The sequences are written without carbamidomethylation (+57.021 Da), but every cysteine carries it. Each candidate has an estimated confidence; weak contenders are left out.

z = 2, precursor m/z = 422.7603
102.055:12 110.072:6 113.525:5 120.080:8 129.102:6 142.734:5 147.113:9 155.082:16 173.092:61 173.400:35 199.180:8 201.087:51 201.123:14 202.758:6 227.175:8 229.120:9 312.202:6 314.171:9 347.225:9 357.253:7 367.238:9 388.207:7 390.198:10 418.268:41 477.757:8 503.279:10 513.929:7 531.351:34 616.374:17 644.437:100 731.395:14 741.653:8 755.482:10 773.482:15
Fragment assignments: y1 (147.11) | y3 (347.23) | y4 (418.27) | y5 (531.35) | y6 (644.44) | y7 (773.48) | b2 (201.09) | b3 (314.17) | y1-H2O (129.10) | y4-NH3^2 (201.12) | a2 (173.09) | int. LI-CO (199.18) | int. LI (227.18) | imm(E) (102.06)
Candidates:
1) AELIASIK, near certain
PTMs: none | Elemental formula: C38H69N9O12 | Calculated mass: 843.5066 Da | Precursor error: -0.6 ppm | Explained intensity: 65% | Taxon: Ferrimicrobium acidiphilum

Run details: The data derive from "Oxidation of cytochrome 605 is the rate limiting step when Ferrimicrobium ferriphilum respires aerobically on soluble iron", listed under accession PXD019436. The sample was sourced from Ferrimicrobium acidiphilum DSM 19497. The proteins underwent trypsin digestion. Acquired on Orbitrap Fusion with HCD.